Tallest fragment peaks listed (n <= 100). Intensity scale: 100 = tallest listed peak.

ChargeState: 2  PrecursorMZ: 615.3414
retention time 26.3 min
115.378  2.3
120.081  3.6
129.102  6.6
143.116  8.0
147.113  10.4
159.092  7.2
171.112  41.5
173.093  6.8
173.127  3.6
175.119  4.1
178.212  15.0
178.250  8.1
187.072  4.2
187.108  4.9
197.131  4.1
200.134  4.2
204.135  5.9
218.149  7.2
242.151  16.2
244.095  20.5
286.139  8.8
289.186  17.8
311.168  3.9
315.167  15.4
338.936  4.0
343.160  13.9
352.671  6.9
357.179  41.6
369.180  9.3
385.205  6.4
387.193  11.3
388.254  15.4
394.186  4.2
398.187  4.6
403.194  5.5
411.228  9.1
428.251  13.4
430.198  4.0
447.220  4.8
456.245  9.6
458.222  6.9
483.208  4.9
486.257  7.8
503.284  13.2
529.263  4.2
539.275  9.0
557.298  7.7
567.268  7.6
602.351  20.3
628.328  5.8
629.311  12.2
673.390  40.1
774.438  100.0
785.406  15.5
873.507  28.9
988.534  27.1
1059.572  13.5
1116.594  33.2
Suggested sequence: LGADVTAVDVAAK
Probability: 99%
Molecular formula: C53H92N14O19; Theoretical neutral mass: 1228.6663 Da; Protein: MDAR (A0A0A7TUT8); Residues: 142-154; Stretches of unproven order: none
Peaks accounted for: 774.438: y8, 357.179: b4, 171.112: b2, 673.390: y7, 1116.594: y12, 873.507: y9, 988.534: y10, 244.095: internal-GAD, 602.351: y6, 289.186: y3, 242.151: b3, 388.254: y4, 343.160: internal-GADV, 1059.572: y11, 428.251: y9-18^2+, 503.284: y5, 147.113: y1, 456.245: b5, 539.275: b6-18, 286.139: internal-ADV, 143.116: a2, 486.257: y5-17, 557.298: b6, 218.149: y2, 173.093: internal-TA, 129.102: y1-18, 628.328: b7, 187.072: internal-AD

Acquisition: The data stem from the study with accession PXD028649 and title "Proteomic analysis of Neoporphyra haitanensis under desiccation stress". The sample under study is from Pyropia haitanensis. Sample details: material: thalli; treatment: desiccation to 5% relative water content. Cleaved with trypsin. Mass spectrometer: Orbitrap Fusion Lumos. Fragmentation method: HCD.